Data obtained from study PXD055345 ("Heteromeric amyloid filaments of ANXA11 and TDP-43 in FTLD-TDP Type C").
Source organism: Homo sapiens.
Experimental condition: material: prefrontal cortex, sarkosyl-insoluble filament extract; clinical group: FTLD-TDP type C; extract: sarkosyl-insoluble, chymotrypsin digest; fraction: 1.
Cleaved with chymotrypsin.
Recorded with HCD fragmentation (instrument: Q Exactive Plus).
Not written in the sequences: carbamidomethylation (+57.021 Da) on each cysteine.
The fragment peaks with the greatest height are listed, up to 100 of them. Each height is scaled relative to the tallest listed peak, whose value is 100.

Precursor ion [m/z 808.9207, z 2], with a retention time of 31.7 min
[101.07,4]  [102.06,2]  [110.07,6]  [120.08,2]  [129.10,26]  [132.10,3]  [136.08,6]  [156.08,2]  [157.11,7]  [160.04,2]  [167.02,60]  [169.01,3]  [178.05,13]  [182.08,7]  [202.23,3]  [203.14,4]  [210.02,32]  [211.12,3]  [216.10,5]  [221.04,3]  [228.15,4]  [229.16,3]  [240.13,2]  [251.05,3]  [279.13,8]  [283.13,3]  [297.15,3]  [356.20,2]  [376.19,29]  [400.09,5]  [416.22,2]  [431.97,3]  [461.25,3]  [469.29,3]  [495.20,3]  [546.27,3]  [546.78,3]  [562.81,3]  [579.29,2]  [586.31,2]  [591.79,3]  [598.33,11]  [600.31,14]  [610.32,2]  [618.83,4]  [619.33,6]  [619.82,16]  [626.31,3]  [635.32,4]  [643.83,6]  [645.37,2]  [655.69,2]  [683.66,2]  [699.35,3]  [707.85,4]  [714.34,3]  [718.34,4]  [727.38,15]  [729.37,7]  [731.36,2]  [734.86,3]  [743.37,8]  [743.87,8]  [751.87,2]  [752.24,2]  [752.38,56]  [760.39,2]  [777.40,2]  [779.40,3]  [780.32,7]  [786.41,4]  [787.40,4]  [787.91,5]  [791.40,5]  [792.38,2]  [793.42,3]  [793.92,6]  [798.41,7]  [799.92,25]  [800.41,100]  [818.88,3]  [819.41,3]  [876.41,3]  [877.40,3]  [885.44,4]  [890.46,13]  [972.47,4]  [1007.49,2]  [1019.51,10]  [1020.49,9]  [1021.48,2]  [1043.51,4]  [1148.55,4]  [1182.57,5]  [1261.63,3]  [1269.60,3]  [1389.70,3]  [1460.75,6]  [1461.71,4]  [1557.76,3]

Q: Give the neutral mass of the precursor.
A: Taking the proton mass 1.00728 off the m/z and then multiplying by 2 gives 1615.827 Da.

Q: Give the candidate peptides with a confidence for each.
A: RAQLEEASSARSQAL, probability 99%

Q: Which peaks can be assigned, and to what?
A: immonium Q at 101.07; immonium E at 102.06; y1+ at 132.10; y2+ at 203.14; b2-NH3+ at 211.12; b2+ at 228.15; b3+ at 356.20; b4+ at 469.29; b11-NH3++ at 591.79; b5+ at 598.33; b11++ at 600.31; b12-NH3++ at 635.32; b12++ at 643.83; y6+ at 645.37; b13-NH3++ at 699.35; b13++ at 707.85; b6+ at 727.38; b14-NH3++ at 734.86; b14++ at 743.37; b14++ iso1 at 743.87; b7+ at 798.41; precursor-H2O++ at 799.92; precursor-NH3++ at 800.41; b8+ at 885.44; y9+ at 890.46; b9+ at 972.47; y10+ at 1019.51; b10+ at 1043.51; y11+ at 1148.55; b11-NH3+ at 1182.57; y12+ at 1261.63; b12-NH3+ at 1269.60; y13+ at 1389.70; y14+ at 1460.75